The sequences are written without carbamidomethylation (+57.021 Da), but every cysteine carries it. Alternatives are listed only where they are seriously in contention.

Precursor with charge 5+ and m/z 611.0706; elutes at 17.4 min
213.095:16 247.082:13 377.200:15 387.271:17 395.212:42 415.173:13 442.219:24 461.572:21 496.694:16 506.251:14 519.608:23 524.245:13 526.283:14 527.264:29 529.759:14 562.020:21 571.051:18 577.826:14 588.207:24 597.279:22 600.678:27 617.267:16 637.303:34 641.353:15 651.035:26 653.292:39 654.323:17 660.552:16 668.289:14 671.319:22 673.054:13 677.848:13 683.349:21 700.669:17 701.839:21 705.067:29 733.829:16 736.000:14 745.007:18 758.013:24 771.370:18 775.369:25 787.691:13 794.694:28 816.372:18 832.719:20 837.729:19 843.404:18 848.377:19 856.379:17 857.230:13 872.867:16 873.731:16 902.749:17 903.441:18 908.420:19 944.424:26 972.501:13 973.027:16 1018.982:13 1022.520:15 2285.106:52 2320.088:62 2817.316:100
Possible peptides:
  SEEQEEGYRKPSYGRSEEEQEEGYR (60%)
  another sequence or form (40%)
Observed mass: 3050.317 Da
Assignments: y3 = 395.212 | y4 = 524.245 | y5 = 653.292 | y17^3 = 700.669 | y13^2 = 816.372 | y22^3 = 902.749 | y19 = 2320.088 | y23-18 = 2817.316

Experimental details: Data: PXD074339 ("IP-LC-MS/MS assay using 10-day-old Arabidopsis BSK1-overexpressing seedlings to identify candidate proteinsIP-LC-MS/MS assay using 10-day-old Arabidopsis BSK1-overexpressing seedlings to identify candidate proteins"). Organism(s): Arabidopsis thaliana. Sample details: material: seedlings; time: 10 days; extract: anti-GFP immunoprecipitation. Proteins were digested with trypsin. Instrument = timsTOF Pro; fragmentation = CID.